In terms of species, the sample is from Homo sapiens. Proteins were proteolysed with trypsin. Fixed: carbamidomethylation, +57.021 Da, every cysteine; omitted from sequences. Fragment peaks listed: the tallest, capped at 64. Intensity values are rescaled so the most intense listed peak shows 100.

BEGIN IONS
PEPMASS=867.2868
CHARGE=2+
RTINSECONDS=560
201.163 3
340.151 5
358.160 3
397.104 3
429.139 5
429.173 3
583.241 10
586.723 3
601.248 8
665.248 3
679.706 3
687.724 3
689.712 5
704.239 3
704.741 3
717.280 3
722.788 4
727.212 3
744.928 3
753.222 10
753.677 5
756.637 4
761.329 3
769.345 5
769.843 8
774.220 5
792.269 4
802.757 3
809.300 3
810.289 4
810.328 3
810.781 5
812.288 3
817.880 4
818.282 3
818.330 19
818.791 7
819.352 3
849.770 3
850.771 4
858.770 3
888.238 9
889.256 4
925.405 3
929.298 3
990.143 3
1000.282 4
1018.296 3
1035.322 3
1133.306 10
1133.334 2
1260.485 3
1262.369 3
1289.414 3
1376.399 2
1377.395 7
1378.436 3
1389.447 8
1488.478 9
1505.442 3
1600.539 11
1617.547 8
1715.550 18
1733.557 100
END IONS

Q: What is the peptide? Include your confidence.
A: EVENEDEDDDDS(ph)DK [0.99]

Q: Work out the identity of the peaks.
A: 340.151 [b3-H2O], 358.160 [b3], 429.139 [y3], 583.241 [b5-H2O], 601.248 [b5], 679.706 [y11-H2O^2+], 704.239 [y12-H3PO4^2+], 704.741 [y12-H3PO4^2+ isotope], 753.222 [y12^2+], 774.220 [y6], 802.757 [y13^2+], 818.282 [precursor-H3PO4^2+], 858.770 [precursor-NH3^2+], 889.256 [y7], 1000.282 [y8-H2O], 1018.296 [y8], 1035.322 [y9-H3PO4], 1133.306 [y9], 1262.369 [y10], 1376.399 [y11], 1505.442 [y12], 1733.557 [precursor]